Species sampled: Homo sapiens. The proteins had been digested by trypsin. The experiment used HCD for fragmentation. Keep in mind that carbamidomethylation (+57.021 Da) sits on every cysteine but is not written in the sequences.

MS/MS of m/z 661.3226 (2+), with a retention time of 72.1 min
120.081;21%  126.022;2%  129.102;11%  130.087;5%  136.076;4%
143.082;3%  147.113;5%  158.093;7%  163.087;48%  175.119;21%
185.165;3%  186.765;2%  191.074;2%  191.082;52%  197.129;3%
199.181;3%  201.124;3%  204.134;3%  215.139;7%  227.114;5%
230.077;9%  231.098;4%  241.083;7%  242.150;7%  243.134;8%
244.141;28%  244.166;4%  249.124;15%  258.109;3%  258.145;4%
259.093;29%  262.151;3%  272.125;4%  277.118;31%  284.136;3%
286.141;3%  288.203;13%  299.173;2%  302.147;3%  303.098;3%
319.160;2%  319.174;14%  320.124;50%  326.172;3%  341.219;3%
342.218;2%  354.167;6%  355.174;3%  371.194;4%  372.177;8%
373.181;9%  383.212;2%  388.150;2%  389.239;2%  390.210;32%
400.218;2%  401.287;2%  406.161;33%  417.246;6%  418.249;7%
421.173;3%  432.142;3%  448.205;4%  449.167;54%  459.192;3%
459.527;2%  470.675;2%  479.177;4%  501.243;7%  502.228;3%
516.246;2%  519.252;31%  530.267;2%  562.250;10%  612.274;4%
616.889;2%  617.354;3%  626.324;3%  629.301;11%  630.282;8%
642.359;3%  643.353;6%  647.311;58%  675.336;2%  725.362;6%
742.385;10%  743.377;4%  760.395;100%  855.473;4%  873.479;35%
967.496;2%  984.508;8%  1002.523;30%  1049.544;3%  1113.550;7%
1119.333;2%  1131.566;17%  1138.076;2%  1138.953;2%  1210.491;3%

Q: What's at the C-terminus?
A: R = arginine.

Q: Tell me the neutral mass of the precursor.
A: Evaluating 2 × (m/z − 1.00728) gives 1320.631 Da.

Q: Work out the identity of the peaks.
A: 175.12 [y1]; 262.15 [y2]; 319.17 [y3]; 390.21 [y4]; 519.25 [y5]; 647.31 [y6]; 760.40 [y7]; 873.48 [y8]; 1002.52 [y9]; 1131.57 [y10]; 191.08 [b1]; 320.12 [b2]; 449.17 [b3]; 562.25 [b4]; 675.34 [b5]; 158.09 [y1-NH3]; 244.14 [y2-H2O]; 302.15 [y3-NH3]; 373.18 [y4-NH3]; 501.24 [y5-H2O]; 502.23 [y5-NH3]; 629.30 [y6-H2O]; 630.28 [y6-NH3]; 742.39 [y7-H2O]; 855.47 [y8-H2O]; 984.51 [y9-H2O]; 1113.55 [y10-H2O]; 163.09 [a1]; 421.17 [a3]; 215.14 [internal EI-CO]; 231.10 [internal EE-CO]; 241.08 [internal EE-H2O]; 242.15 [internal LQ]; 243.13 [internal EI]; 258.11 [internal QE]; 259.09 [internal EE]; 354.17 [internal EEI-H2O]; 371.19 [internal LQE]; 372.18 [internal EEI]; 120.08 [Imm-F]

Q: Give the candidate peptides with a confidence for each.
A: [+43.0058]-FEEILQEAGSR (prob. 99%)

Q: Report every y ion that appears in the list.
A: y1, y2, y3, y4, y5, y6, y7, y8, y9 and y10.